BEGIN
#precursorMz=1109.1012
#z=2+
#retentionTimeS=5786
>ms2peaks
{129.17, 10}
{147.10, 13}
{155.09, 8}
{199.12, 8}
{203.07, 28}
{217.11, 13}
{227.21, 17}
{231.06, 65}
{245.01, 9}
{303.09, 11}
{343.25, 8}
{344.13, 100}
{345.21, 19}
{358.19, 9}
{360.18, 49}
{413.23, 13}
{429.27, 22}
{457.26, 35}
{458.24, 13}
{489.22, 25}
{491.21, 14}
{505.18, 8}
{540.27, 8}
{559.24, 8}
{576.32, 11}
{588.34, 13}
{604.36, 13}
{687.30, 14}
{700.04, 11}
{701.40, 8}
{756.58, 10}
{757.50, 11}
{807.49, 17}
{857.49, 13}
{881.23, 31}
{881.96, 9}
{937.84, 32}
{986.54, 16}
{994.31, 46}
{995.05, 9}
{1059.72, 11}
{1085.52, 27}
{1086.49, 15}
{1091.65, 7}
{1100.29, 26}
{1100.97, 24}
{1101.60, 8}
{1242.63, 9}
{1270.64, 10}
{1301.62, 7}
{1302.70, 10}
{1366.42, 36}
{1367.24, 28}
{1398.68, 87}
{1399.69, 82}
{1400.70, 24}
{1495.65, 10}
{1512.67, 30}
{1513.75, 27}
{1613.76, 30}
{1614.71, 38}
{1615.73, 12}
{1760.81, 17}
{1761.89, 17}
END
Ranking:
- VMLLFTNPTDVERLVEGGVK (confidence 50%)
- VMLLFTNPTDVERIVEGGVK (confidence 50%)
I/L variants: identical fragment masses.
Measured neutral mass: 2216.188 Da
What each peak is (top candidate): 147.10 = y1; 303.09 = y3; 360.18 = y4; 489.22 = y5; 588.34 = y6; 701.40 = y7; 857.49 = y8; 986.54 = y9; 1085.52 = y10; 1301.62 = y12; 1398.68 = y13; 700.04 = y13^2+; 1512.67 = y14; 1613.76 = y15; 807.49 = y15^2+; 1760.81 = y16; 881.23 = y16^2+; 937.84 = y17^2+; 994.31 = y18^2+; 1059.72 = y19^2+; 231.06 = b2; 344.13 = b3; 457.26 = b4; 604.36 = b5; 343.25 = y4-NH3; 1495.65 = y14-NH3; 687.30 = b6-H2O; 203.07 = a2; 429.27 = a4; 576.32 = a5; 1100.29 = prec-H2O^2+; 458.24 = b4 M+1; 1086.49 = y10 M+1; 1399.69 = y13 M+1; 1513.75 = y14 M+1; 1761.89 = y16 M+1

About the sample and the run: For digestion, trypsin was used. Acquired on Orbitrap Fusion with HCD. Fragment masses are of low resolution, good to about 0.5 m/z.